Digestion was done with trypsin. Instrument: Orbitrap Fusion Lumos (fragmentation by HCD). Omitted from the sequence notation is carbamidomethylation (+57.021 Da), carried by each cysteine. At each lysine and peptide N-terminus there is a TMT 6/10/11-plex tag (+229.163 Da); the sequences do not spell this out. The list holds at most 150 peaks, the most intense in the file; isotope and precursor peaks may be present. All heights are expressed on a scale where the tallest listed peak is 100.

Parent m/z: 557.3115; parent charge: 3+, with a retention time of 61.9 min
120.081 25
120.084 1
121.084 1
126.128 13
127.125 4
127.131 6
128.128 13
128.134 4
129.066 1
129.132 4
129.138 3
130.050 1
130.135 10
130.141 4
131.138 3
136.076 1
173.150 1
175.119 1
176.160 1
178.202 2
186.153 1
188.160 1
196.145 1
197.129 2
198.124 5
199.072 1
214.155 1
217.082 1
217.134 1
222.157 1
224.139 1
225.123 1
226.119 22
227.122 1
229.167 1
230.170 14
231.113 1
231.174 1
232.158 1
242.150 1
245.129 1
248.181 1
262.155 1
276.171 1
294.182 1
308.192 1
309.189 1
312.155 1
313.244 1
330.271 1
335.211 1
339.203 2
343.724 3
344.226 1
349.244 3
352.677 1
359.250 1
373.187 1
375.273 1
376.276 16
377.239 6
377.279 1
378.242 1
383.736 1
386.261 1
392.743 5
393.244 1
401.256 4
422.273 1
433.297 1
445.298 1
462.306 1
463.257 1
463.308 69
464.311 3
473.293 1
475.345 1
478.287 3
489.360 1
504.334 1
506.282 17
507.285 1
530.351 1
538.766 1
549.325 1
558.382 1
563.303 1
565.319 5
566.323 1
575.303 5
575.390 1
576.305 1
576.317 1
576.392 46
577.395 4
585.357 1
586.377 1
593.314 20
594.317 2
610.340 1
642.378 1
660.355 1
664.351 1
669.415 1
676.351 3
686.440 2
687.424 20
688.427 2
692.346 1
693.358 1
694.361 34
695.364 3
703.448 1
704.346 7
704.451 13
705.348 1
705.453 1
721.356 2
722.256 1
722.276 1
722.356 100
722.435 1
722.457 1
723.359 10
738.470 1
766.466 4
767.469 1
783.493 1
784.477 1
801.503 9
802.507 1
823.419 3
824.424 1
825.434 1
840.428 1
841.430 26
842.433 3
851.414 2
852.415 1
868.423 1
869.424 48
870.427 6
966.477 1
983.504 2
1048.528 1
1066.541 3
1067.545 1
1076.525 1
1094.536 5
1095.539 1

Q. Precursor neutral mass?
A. 1668.913 Da. Working: subtract the proton mass 1.00728 from the m/z, then multiply by 3.

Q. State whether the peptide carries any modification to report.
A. No modification to report.

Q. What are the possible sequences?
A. FESEFPQISK
Probability correct: 0.99
Not ruled out: n/a

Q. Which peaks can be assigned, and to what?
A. y1+ +K (376.276), y2+ +S (463.308), y2++ (232.158), y3+ +I (576.392), y4+ +Q (704.451), y5+ +P (801.503), y5++ (401.256), b1+ +F (377.239), b2+ +E (506.282), b3+ +S (593.314), b4+ +E (722.356), b5+ +F (869.424), b6+ +P (966.477), b7+ +Q (1094.536), y1-NH3+ (359.250), y2-H2O+ (445.298), y3-H2O+ (558.382), y4-H2O+ (686.440), y4-NH3+ (687.424), y4-H2O++ (343.724), y5-H2O+ (783.493), y5-NH3+ (784.477), y5-NH3++ (392.743), b3-H2O+ (575.303), b4-H2O+ (704.346), b5-H2O+ (851.414), b7-H2O+ (1076.525), a1+ (349.244), a2+ (478.287), a3+ (565.319), a4+ (694.361), a5+ (841.430), a7+ (1066.541), int(PQ-CO) (198.124), int(ES-H2O) (199.072), int(QI-CO) (214.155), int(ES) (217.082), int(FP-CO) (217.134), int(PQ) (226.119), int(QI) (242.150), int(FP) (245.129), int(PQI) (339.203), int(FPQ) (373.187), immonium F (120.081), whole tag (230.170), tag reporter (126.128), tag reporter (127.125), tag reporter (127.131), tag reporter (128.128), tag reporter (128.134), tag reporter (129.132), tag reporter (129.138), tag reporter (130.135), tag reporter (130.141), tag reporter (131.138), immonium F M+1 (121.084), int(PQ) M+1 (227.122), whole tag M+1 (231.174), y4-H2O++ M+1 (344.226), y1+ M+1 (377.279), b1+ M+1 (378.242), y5-NH3++ M+1 (393.244), y2+ M+1 (464.311), b2+ M+1 (507.285), a3+ M+1 (566.323), b3-H2O+ M+1 (576.305), y3+ M+1 (577.395), b3+ M+1 (594.317), y4-NH3+ M+1 (688.427), a4+ M+1 (695.364), b4-H2O+ M+1 (705.348), y4+ M+1 (705.453), b4+ M+1 (723.359), y5+ M+1 (802.507), a5+ M+1 (842.433), b5-H2O+ M+1 (852.415), b5+ M+1 (870.427), a7+ M+1 (1067.545), b7+ M+1 (1095.539)

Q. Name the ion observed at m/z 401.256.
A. m/z 401.256 is identified as y5++, representing the last 5 residues (PQISK), charge 2+.

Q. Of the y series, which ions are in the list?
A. y1, y2, y3, y4 and y5.

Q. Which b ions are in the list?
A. b1, b2, b3, b4, b5, b6 and b7.